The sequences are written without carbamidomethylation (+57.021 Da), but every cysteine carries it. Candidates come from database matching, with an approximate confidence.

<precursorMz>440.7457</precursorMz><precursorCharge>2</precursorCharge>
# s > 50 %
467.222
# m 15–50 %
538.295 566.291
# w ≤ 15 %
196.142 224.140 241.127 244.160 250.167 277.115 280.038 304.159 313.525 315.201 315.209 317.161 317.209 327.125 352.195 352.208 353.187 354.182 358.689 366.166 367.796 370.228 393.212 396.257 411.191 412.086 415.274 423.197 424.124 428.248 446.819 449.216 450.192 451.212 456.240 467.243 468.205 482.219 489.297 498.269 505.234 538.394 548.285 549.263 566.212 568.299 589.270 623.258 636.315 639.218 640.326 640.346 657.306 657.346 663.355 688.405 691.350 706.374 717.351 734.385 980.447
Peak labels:
315.20: y3
353.19: b3
467.22: b4
566.29: b5
663.36: b6
734.39: b7
396.26: y4-H2O
449.22: b4-H2O
450.19: b4-NH3
548.29: b5-H2O
549.26: b5-NH3
717.35: b7-NH3
538.30: a5
Shortlist: {"[-17.0265]-QLQNVPAK": "weak, 55%"}

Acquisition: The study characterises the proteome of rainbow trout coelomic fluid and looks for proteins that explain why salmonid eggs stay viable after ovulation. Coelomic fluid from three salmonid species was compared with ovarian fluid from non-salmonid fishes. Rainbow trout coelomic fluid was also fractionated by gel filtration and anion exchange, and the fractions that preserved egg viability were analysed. Proteolysis: trypsin. Instrument used: timsTOF Pro.